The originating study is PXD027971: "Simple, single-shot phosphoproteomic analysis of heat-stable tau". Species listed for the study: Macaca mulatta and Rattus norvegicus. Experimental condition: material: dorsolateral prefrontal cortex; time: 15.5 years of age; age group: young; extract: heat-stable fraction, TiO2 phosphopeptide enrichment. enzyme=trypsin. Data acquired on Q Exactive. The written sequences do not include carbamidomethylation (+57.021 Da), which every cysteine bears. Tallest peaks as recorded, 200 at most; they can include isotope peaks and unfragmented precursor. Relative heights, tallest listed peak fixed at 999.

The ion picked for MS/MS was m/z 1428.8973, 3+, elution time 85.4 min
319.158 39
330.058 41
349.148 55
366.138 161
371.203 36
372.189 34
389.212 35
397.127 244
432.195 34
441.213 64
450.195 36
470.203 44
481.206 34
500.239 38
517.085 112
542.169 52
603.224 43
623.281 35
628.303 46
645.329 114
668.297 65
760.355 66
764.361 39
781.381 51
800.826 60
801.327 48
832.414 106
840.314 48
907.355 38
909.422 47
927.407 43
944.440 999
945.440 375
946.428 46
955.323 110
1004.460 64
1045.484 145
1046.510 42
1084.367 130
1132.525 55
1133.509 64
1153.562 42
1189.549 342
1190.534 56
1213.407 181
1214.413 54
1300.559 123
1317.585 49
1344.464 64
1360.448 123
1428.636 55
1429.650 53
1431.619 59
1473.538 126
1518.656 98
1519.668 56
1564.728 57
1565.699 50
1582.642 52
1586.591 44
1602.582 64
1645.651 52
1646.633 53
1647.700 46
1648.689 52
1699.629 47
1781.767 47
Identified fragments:
mz,ion
371.20,y3-H2O
372.19,y3-NH3
389.21,y3
481.21,b4
500.24,y4-NH3
628.30,y5-NH3
645.33,y5
760.36,y6
840.31,b7
927.41,y8-NH3
944.44,y8
945.44,y8 isotope
955.32,b8
1045.48,y9
1084.37,b9
1132.53,y10
1189.55,y11
1213.41,b10
1214.41,b10 isotope
1300.56,y12-NH3
1317.59,y12
1360.45,b11
1431.62,y13
1473.54,b12
1518.66,y14
1519.67,y14 isotope
1602.58,b13
1647.70,y15
Leading candidate: DLHDDDEDEEM(ox)LETADGESMNTEESNQGSTPSDQQQNK
How sure: fairly confident, 95%
Modified residues: oxidation on M11
Chemical formula: C165H254N48O82S2
Calculated monoisotopic mass: 4283.6623 Da
Intensity explained: 61%
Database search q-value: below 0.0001
From protein: Protein phosphatase 1 regulatory inhibitor subunit 2 (PPP1R2, F6T1H7)
Protein positions: 164-201
Species: Macaca mulatta
Order not fixed by the main ion series: D1-D4, D5-E7, T14-E23, P31-S32, Q36-K38